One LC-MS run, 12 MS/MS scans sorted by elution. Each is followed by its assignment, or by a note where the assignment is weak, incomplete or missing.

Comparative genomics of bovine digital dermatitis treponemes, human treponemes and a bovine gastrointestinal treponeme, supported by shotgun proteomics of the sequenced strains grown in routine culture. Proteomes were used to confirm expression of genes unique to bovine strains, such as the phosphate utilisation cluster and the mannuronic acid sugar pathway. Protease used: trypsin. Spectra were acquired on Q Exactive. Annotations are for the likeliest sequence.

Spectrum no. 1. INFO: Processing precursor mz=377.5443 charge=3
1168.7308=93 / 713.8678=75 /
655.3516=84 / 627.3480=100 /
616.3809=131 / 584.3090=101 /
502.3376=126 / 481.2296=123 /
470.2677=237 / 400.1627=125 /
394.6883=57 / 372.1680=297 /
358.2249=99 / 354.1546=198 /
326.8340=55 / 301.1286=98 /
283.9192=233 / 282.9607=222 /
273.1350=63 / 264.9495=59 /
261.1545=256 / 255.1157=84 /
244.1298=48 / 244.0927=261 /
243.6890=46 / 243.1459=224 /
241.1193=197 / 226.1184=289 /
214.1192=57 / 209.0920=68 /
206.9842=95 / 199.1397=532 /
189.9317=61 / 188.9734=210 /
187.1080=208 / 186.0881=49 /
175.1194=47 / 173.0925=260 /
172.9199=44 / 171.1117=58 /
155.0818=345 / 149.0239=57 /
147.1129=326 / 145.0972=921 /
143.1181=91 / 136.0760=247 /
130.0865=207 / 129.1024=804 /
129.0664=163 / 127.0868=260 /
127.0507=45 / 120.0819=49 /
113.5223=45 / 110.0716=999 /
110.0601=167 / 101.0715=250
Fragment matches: y1-H2O 129.10, y1-NH3 130.09, a2 145.10, y1 147.11, b2-H2O 155.08, b2 173.09, b3-H2O 226.12, y2-H2O 243.15, int. AGD 244.09, b3 244.13, y2 261.15, y6++ 358.22, y4 502.34, y5 616.38
Likeliest peptide: ATAGDVNKLNK (firm, 99%)
Explained intensity: 40%

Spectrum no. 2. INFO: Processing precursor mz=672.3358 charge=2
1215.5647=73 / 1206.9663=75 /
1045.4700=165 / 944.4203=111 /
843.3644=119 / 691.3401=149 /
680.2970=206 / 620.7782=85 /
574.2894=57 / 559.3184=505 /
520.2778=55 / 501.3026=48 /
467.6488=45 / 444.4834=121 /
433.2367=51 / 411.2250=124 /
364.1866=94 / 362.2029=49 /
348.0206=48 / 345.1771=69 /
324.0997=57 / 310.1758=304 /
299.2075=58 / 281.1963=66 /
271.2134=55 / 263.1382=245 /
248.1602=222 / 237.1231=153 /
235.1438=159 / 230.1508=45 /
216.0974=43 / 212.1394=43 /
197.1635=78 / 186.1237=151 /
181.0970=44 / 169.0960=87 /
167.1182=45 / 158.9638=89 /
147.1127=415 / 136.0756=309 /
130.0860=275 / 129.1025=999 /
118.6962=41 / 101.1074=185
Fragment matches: a1 101.11, y1-H2O 129.10, y1-NH3 130.09, immonium Y 136.08, y1 147.11, b2-NH3 169.10, b2 186.12, int. NT 216.10, y2-H2O 230.15, y2 248.16, a3 271.21, b3-H2O 281.20, b3 299.21, int. YC(cam) 324.10, y3-NH3 345.18, y3 362.20, y4 433.24, b5 501.30, y6 680.30, y7 843.36, y8 944.42, y9 1045.47, y11 1215.56
Likeliest peptide: KGLTTYC(cam)SANTK (firm, 99%)
Explained intensity: 60%

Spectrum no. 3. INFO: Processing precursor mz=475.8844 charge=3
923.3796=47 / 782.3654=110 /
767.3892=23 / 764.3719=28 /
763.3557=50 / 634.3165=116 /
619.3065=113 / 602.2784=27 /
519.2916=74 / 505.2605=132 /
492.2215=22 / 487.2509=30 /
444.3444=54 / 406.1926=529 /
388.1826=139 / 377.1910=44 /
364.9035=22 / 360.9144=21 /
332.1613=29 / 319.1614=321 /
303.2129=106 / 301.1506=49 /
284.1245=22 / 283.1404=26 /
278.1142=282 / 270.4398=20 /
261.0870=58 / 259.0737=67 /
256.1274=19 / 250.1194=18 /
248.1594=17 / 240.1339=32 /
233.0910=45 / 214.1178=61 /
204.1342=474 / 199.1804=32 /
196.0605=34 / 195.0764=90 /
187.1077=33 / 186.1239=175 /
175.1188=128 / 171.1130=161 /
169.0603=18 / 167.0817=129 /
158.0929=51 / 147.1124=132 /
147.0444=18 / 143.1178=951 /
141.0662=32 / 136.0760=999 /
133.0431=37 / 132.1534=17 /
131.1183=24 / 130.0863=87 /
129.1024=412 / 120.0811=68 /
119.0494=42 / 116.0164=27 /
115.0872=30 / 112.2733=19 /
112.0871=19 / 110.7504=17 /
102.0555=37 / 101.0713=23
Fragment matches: a1 102.06, immonium R-NH3 112.09, immonium C(cam) 133.04, y1-NH3 158.09, y1 175.12, b2-H2O 259.07, y2 303.21, y4 519.29, y5 634.32, y6 763.36, y7 923.38
Likeliest peptide: EM(ox)ILC(cam)EDSEKR (good, 90%)
Explained intensity: 10%

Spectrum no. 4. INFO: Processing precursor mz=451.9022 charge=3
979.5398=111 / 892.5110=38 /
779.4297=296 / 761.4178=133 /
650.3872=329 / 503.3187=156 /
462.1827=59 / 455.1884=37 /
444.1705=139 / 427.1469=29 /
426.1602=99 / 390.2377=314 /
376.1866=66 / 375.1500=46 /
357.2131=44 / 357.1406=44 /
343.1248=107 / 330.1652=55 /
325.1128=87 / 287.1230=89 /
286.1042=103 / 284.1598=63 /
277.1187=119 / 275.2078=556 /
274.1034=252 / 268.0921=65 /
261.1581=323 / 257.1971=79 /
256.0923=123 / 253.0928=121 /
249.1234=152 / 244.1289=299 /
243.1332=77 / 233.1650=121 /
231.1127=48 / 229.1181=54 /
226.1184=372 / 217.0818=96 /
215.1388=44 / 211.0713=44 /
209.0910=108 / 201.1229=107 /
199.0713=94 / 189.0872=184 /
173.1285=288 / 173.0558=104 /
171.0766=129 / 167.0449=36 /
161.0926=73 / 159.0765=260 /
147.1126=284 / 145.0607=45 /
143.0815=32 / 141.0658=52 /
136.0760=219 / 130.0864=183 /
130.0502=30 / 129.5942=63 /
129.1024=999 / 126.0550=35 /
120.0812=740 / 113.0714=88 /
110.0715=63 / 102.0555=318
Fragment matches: immonium E 102.06, immonium F 120.08, y1-H2O 129.10, y2-NH3++ 129.59, y1-NH3 130.09, b2-H2O 141.07, int. GD-CO 145.06, y1 147.11, b2 159.08, int. TS-CO 161.09, int. TS-H2O 171.08, int. GD 173.06, int. SI-CO 173.13, int. TS 189.09, int. DT-H2O 199.07, int. SI 201.12, int. IE-CO 215.14, int. DT 217.08, int. ID 229.12, int. FI-CO 233.17, int. IE 243.13, int. DK 244.13, int. EF-CO 249.12, b3-H2O 256.09, y2-H2O 257.20, int. FI 261.16, b3 274.10, y2 275.21, int. EF 277.12, int. SIE 330.17, b4-H2O 357.14, int. IDK 357.21, b4 375.15, int. FID 376.19, y3 390.24, b5-H2O 444.17, b5 462.18, y4 503.32, y5 650.39, y6-H2O 761.42, y6 779.43, y7 892.51, y8 979.54
Likeliest peptide: TGDTSIEFIDKK (firm, 99%)
Explained intensity: 81%

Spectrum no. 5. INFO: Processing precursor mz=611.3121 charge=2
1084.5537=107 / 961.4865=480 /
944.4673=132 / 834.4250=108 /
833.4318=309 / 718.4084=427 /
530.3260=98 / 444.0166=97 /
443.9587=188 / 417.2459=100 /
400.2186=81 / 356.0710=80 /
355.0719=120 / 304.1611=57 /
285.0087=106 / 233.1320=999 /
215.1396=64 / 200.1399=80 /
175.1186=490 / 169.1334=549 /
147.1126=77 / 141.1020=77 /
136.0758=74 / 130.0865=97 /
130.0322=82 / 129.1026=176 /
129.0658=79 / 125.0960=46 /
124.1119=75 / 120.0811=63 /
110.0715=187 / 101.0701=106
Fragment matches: immonium Q 101.07, y1 175.12, int. TI 215.14, a2 233.13, y2 304.16, y3-NH3 400.22, y3 417.25, y4 530.33, y6 718.41, y7 833.43, y8-NH3 944.47, y8 961.49
Likeliest peptide: M(ox)IQDSTILER (firm, 99%)
Explained intensity: 58%

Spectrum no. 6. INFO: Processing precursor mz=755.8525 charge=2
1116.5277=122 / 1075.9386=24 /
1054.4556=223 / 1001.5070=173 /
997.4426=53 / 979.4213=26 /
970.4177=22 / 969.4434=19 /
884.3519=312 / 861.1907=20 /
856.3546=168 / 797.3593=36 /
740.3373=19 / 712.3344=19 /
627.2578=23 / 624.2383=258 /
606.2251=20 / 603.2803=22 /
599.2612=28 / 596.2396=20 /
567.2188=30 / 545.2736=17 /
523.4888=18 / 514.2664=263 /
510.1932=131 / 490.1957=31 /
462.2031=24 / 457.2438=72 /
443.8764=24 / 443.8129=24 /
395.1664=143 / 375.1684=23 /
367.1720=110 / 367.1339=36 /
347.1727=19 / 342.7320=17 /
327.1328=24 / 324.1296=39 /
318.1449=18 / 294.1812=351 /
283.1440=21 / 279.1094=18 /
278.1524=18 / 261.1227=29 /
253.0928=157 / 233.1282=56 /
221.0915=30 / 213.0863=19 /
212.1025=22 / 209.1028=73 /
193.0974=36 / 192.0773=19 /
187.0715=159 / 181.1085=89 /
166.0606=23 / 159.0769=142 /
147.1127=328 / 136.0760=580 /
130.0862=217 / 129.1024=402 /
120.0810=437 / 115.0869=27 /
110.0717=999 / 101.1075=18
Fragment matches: immonium K 101.11, immonium H 110.07, immonium F 120.08, y1-H2O 129.10, y1-NH3 130.09, immonium Y 136.08, y1 147.11, a2 159.08, int. AH-CO 181.11, b2 187.07, int. GY-CO 193.10, int. AH 209.10, int. GGP 212.10, int. GY 221.09, int. PY-CO 233.13, int. HD 253.09, int. PY 261.12, y2 294.18, int. GPY 318.14, int. AHD 324.13, int. HDGG 367.13, a4 367.17, int. GGPY 375.17, b4 395.17, y3 457.24, b5 510.19, y4 514.27, b6 567.22, a7 596.24, b7-H2O 606.23, b7 624.24, a9 856.35, b9 884.35, a10 969.44, b10-H2O 979.42, b10 997.44, y9 1001.51, b11 1054.46, y10 1116.53
Likeliest peptide: DAAHDGGPYIGYFK (firm, 99%)
Explained intensity: 92%

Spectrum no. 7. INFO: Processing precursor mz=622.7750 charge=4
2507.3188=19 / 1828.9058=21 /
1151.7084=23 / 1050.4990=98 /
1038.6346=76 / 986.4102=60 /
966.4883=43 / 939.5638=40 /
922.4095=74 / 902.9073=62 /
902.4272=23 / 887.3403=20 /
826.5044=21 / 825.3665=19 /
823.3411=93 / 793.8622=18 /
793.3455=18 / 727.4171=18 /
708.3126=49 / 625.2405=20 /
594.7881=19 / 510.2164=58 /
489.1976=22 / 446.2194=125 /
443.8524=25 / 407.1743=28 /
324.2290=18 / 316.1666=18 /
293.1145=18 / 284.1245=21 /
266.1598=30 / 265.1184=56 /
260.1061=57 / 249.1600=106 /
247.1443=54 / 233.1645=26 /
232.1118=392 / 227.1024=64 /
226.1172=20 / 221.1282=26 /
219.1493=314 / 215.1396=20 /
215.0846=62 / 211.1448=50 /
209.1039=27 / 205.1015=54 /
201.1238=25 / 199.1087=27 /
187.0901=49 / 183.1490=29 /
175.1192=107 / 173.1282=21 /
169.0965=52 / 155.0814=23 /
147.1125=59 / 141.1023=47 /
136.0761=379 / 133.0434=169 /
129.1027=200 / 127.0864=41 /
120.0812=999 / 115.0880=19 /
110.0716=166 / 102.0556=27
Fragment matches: immonium E 102.06, immonium H 110.07, immonium F 120.08, immonium C(cam) 133.04, y1 175.12, a2 219.15, y3++ 227.10, b2 247.14, int. GPE 284.12, b3 407.17, y4-CH4SO 446.22, int. PEFD 489.20, y4 510.22, y5 625.24, y6-CH4SO 708.31, y7-CH4SO 823.34, y7 887.34, y8-CH4SO 922.41, y8 986.41, y9-CH4SO 1050.50
Likeliest peptide: FVC(cam)VDGPEFDAHKVDFDGM(ox)MR (tentative, 45%); alternatively FVC(cam)VDGPEFDAHKVDFDGMM(ox)R (tentative, 45%)

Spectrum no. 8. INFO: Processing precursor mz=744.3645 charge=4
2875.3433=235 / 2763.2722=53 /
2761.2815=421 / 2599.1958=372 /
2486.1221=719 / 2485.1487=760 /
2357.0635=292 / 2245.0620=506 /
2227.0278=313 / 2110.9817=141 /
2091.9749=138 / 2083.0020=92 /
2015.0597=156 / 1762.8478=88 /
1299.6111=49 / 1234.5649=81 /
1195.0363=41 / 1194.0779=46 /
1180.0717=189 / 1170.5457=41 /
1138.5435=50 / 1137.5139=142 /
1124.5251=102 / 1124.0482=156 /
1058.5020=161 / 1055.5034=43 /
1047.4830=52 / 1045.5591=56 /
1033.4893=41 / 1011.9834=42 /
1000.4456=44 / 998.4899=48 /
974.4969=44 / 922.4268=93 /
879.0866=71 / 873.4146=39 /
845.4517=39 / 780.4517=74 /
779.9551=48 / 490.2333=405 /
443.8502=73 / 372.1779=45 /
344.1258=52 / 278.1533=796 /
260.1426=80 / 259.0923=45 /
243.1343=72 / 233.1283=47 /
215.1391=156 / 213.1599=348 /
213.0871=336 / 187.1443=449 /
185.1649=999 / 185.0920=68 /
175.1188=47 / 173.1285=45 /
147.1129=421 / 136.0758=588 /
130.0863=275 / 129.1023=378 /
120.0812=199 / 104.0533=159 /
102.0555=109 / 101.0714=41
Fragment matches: immonium E 102.06, immonium M 104.05, immonium F 120.08, y1-H2O 129.10, y1-NH3 130.09, immonium Y 136.08, y1 147.11, a2 185.16, b2 213.16, y2-H2O 260.14, y2 278.15, int. PDM 344.13, int. LEE 372.18, y4 490.23, y8 1000.45, b11-NH3 1299.61, y18-NH3 2227.03, y23 2875.34
Likeliest peptide: VLEEIFRDANEYERPLPYSYPDMK (good, 90%)
Explained intensity: 45%

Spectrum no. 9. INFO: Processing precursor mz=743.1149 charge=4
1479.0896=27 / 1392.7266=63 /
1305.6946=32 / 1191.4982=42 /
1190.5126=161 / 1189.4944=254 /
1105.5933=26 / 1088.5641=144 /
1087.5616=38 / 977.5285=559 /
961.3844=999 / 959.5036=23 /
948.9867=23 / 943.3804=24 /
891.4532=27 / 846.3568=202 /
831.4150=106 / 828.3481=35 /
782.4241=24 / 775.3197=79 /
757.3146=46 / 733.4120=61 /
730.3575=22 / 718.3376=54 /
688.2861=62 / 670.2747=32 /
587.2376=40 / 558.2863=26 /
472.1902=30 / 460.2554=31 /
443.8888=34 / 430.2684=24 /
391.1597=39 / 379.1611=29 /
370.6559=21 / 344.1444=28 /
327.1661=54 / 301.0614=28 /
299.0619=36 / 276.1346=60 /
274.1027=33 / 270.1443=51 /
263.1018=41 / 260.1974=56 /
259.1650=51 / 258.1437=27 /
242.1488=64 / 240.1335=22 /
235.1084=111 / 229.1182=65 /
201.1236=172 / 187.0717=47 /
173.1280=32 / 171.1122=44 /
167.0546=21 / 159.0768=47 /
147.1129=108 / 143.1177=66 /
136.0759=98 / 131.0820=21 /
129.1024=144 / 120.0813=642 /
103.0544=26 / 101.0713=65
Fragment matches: immonium Q 101.07, immonium F 120.08, y1-H2O 129.10, int. GL-CO 143.12, y1 147.11, a2 159.08, int. GL 171.11, int. LS-CO 173.13, b2 187.07, int. LS 201.12, int. DI 229.12, int. FS 235.11, int. KE-H2O 240.13, int. IQ 242.15, int. KE 258.14, y2 260.20, int. DF 263.10, int. SAD 274.10, int. FAG 276.13, int. DID 344.14, b7-H2O++ 379.16, int. DFAG 391.16, int. PFSK 460.26, b9-H2O++ 472.19, b5 587.24, b6-H2O 670.27, b6 688.29, int. PFSKEE 718.34, y6 733.41, b7-H2O 757.31, b7 775.32, b8-H2O 828.35, b8 846.36, b9-H2O 943.38, y8-H2O 959.50, b9 961.38, y8 977.53, y9-H2O 1087.56, y9-NH3 1088.56, y9 1105.59, b11 1189.49, y11 1305.69, y12 1392.73
Likeliest peptide: DARDETSADIDFAGLSSIQPFSKEELK (firm, 99%)
Explained intensity: 84%

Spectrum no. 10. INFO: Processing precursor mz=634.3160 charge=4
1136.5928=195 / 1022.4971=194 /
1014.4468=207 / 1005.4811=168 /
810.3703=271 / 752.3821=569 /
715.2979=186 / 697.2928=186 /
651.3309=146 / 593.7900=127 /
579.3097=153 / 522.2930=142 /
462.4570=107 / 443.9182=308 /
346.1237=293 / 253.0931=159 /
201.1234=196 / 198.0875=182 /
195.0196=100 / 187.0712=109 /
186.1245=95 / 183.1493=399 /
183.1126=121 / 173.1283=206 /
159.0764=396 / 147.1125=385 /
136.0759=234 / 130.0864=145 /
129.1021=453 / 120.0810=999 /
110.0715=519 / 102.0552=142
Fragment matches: immonium E 102.06, immonium H 110.07, immonium F 120.08, y1-H2O 129.10, y1-NH3 130.09, y1 147.11, int. AD-CO 159.08, int. SL-CO 173.13, int. SL-H2O 183.11, int. AD 187.07, int. SL 201.12, int. HD 253.09, int. TED 346.12, y4 522.29, y5 651.33, b6-H2O 697.29, b6 715.30, y6 752.38, b7-H2O 810.37, y9-NH3 1005.48, b9 1014.45, y9 1022.50
Likeliest peptide: FVHDESLADANTVIGNVTEDFIK (good, 90%)
Explained intensity: 77%

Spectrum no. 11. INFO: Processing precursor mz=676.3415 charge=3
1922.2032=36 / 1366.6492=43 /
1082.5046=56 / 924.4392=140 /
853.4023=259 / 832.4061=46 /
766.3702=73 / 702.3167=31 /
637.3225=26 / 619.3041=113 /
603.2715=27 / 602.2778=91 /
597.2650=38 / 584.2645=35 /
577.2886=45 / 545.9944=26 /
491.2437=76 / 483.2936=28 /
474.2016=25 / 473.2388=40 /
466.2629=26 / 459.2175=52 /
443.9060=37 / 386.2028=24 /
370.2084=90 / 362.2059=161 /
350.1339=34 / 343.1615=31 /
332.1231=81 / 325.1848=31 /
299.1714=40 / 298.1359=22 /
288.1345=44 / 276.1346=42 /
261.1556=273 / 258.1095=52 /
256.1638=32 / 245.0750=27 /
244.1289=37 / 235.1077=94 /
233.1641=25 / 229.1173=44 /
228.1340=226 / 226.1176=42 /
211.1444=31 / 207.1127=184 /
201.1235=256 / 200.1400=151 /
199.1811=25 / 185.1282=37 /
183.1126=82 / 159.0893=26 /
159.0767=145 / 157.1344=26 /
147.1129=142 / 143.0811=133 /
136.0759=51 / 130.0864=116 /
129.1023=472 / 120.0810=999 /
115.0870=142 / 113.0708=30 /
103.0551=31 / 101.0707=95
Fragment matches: immonium Q 101.07, a2 115.09, immonium F 120.08, y1-H2O 129.10, y1-NH3 130.09, b2 143.08, y1 147.11, int. AL-CO 157.13, int. SA 159.08, int. IS-H2O 183.11, int. AL 185.13, int. LN-CO 200.14, int. IS 201.12, int. SF-CO 207.11, int. LN 228.13, int. ID 229.12, int. SF 235.11, y2-NH3 244.13, b3 256.16, int. QE 258.11, y2 261.16, int. FQ 276.13, int. ALN 299.17, int. DSF-H2O 332.12, int. NID 343.16, int. DSF 350.13, y3 362.21, b4 370.21, b5-NH3 466.26, y4-H2O 473.24, b5 483.29, y4 491.24, y5-NH3 602.28, y5 619.30, y6 766.37, b8 832.41, y7 853.40, y8 924.44, y10 1082.50
Likeliest peptide: AALNIDSFISAASFQETNK (firm, 99%)
Explained intensity: 86%

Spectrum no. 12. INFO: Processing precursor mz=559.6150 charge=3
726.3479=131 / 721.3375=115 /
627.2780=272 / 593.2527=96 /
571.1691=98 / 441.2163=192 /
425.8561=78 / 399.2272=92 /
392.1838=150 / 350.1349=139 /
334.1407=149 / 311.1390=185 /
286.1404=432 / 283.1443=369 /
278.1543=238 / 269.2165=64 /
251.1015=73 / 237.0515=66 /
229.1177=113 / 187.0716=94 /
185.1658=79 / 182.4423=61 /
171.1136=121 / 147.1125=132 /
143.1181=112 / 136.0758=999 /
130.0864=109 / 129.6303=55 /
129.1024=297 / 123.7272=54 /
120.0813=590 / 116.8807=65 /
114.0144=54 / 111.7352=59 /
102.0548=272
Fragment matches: immonium E 102.05, immonium F 120.08, y1-H2O 129.10, y1-NH3 130.09, immonium Y 136.08, int. AV-CO 143.12, y1 147.11, int. AV 171.11, int. DA 187.07, int. ID 229.12, y2 278.15, a2 283.14, int. DAV 286.14, b2 311.14, int. ADY 350.13, int. YID 392.18, y3 441.22, y5 627.28, y6 726.35
Likeliest peptide: FYIDAVEIVADYMK (good, 90%)
Explained intensity: 80%